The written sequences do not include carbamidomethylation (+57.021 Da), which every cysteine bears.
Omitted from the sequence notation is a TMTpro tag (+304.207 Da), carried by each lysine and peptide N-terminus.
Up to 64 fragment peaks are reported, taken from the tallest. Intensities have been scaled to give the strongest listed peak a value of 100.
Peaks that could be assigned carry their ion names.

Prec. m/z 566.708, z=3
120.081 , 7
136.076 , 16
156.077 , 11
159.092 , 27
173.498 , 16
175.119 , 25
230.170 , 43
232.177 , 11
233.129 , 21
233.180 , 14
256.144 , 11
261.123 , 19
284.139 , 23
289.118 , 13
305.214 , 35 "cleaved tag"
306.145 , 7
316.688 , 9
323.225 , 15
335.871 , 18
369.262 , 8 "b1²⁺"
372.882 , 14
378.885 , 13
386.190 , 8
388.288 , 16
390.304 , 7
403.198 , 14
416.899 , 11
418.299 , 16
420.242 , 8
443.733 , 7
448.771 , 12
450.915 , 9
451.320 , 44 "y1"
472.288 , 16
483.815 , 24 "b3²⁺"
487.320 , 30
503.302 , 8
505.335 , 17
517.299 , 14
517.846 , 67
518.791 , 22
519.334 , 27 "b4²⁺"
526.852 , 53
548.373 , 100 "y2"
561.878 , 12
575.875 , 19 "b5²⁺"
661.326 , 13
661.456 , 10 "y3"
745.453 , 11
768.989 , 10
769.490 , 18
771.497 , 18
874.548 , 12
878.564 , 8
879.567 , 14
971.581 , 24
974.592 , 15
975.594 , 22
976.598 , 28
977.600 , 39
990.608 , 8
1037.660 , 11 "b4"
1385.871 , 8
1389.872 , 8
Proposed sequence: KTQALPK, near certain, 98%
Calculated mass: 1697.1021 Da; Bond coverage: 5 of 6; Protein match: Adenosine kinase (Adk, Q64640); Taxon: Rattus norvegicus

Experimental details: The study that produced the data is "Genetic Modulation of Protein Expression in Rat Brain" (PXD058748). Species: Rattus norvegicus. Enzyme used for proteolysis: trypsin. The mass spectrometer used was Orbitrap Fusion, with HCD as the fragmentation method.